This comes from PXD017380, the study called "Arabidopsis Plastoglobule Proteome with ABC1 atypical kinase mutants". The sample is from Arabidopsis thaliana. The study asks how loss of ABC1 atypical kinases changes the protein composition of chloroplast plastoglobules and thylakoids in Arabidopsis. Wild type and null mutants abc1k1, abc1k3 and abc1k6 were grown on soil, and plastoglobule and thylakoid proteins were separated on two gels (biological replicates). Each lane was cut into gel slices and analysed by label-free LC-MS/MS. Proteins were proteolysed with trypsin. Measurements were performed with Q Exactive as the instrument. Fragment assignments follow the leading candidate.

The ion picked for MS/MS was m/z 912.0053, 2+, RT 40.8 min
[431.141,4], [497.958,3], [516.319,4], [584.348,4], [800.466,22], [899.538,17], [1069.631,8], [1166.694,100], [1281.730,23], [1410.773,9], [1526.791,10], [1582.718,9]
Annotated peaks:
mz,ion
516.32,y_4
800.47,y_7 +GNL
899.54,y_8 +V
1069.63,y_10 +GL
1166.69,y_11 +P
1281.73,y_12 +D
1410.77,y_13 +E
431.14,ADED internal
Likeliest peptide: LLADEDPGLVGNLLVER [90%]
PTMs: none; Chemical formula: C80H135N21O27; Monoisotopic mass: 1821.9836 Da; Intensity explained: 88%; Bonds covered: 7 of 16; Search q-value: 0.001